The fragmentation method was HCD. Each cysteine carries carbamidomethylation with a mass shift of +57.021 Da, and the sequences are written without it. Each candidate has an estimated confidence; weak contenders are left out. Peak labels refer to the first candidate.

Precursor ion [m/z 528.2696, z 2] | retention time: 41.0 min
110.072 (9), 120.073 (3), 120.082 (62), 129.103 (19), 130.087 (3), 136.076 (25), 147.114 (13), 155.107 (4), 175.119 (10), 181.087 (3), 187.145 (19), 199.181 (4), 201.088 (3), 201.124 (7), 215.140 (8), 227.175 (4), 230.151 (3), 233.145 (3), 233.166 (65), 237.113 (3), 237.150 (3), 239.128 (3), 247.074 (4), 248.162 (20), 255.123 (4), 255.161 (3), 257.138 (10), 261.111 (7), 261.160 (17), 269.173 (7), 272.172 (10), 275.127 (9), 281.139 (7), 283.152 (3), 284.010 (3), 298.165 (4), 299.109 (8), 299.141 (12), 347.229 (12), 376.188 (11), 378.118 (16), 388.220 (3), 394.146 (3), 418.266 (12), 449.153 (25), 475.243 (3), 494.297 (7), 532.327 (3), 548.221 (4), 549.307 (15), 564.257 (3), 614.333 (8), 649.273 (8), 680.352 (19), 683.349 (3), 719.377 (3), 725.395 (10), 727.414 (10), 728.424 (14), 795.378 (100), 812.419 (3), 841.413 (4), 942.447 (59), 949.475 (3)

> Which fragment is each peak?
147.11 y1 +K, 248.16 y2 +T, 347.23 y3 +V, 418.27 y4 +A, 549.31 y5 +M, 680.35 y6 +M, 795.38 y7 +D, 942.45 y8 +F, 261.16 b2 +IF, 376.19 b3 +D, 129.10 y1-H2O, 130.09 y1-NH3, 230.15 y2-H2O, 201.12 y4-NH3++, 233.17 a2, 247.07 internal DM, 378.12 internal DMM, 394.15 internal FDM, 449.15 internal DMMA, 120.08 immonium F

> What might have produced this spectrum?
IFDMMAVTK 0.99

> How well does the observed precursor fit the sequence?
Using the theoretical m/z of 528.2668, one obtains an error of +5.2 ppm.